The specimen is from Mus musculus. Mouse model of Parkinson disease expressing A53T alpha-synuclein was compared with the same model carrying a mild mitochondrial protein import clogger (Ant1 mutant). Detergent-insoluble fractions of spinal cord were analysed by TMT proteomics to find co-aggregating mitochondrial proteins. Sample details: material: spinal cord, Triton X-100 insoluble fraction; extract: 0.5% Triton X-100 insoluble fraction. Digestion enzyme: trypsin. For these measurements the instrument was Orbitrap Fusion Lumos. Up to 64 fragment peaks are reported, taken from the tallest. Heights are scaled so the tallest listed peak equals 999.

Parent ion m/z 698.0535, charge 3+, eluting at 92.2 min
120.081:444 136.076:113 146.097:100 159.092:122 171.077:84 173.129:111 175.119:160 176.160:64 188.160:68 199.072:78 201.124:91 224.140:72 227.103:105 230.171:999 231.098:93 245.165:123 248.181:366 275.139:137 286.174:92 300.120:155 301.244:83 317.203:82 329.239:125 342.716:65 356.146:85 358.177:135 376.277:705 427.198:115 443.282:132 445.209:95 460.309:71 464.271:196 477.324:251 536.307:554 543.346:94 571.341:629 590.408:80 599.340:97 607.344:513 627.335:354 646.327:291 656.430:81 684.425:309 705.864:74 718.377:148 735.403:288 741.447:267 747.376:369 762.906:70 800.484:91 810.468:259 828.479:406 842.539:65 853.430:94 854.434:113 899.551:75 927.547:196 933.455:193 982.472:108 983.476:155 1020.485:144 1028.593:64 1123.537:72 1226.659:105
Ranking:
- [+229.1629]-VNQIGSVTESLQAC[+57.0215]K[+229.1629] (0.50)
- [+229.1629]-VNQIGSVTESIQAC[+57.0215]K[+229.1629] (0.50)
The I/L forms fit the peaks equally well.
Fragment matches (best match): 230.171 = whole tag | 376.277 = y1 | 571.341 = b3 | 536.307 = y2 | 607.344 = y3 | 828.479 = b6 | 684.425 = b4 | 735.403 = y4 | 741.447 = b5 | 810.468 = b6-18 | 927.547 = b7 | 718.377 = y4-17 | 443.282 = b2 | 329.239 = b1 | 173.129 = internal VT-28 | 1226.659 = b10-18 | 543.346 = a3 | 231.098 = internal TE | 201.124 = internal VT | 800.484 = a6 | 301.244 = a1 | 656.430 = a4 | 899.551 = a7 | 1028.593 = b8